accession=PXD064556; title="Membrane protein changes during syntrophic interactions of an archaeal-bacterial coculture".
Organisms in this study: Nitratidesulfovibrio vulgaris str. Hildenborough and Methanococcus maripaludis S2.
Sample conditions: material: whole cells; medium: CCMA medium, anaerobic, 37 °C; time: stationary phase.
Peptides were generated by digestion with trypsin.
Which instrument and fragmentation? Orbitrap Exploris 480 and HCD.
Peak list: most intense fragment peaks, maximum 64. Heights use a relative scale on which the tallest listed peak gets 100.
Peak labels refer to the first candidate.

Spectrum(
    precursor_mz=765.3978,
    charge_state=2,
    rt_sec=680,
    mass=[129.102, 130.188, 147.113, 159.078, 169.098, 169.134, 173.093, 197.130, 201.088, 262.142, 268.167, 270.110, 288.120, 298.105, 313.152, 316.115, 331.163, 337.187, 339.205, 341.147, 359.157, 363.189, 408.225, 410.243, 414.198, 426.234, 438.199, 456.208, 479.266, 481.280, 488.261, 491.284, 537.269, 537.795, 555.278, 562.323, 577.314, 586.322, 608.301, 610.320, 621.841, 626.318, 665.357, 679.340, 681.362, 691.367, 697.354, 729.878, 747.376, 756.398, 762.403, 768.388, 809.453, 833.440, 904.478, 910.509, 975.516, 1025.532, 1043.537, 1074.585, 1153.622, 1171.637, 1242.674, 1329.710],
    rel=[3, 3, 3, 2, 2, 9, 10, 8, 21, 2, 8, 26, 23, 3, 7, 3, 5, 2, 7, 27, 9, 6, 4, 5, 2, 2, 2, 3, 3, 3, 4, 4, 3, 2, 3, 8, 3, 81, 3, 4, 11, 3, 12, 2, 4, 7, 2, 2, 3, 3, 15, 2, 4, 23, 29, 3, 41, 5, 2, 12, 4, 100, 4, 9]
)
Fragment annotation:
mz,ion
129.10,y(1)-H2O+
147.11,y(1)+
159.08,int(SA)
169.10,int(AP)
169.13,int(PV-CO)
173.09,a(2)+
197.13,int(PV)
201.09,b(2)+
262.14,y(2)+
268.17,int(APV)
270.11,b(3)-H2O+
288.12,b(3)+
331.16,a(4)+
339.21,int(APVA)
341.15,b(4)-H2O+
359.16,b(4)+
363.19,y(3)+
410.24,int(PVAAA)
438.20,b(5)-H2O+
456.21,b(5)+
481.28,int(PVAAAA)
488.26,y(10)++
491.28,y(4)+
537.27,b(6)-H2O+
537.80,y(11)++
555.28,b(6)+
562.32,y(5)+
577.31,y(12)-H2O++
586.32,y(12)++
608.30,b(7)-H2O+
621.84,y(13)++
626.32,b(7)+
665.36,y(14)++
679.34,b(8)-H2O+
691.37,y(6)+
697.35,b(8)+
729.88,y(15)++
756.40,prec-H2O++
762.40,y(7)+
768.39,b(9)+
833.44,y(8)+
904.48,y(9)+
975.52,y(10)+
1074.59,y(11)+
1153.62,y(12)-H2O+
1171.64,y(12)+
1242.67,y(13)+
1329.71,y(14)+
Possible sequences: {"AESAPVAAAAEAKTDK": "99%"}
PTMs: none; Formula: C64H108N18O25; Precursor mass error: +5.1 ppm; Bond coverage: 15 of 15; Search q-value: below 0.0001; Measured neutral mass: 1528.781 Da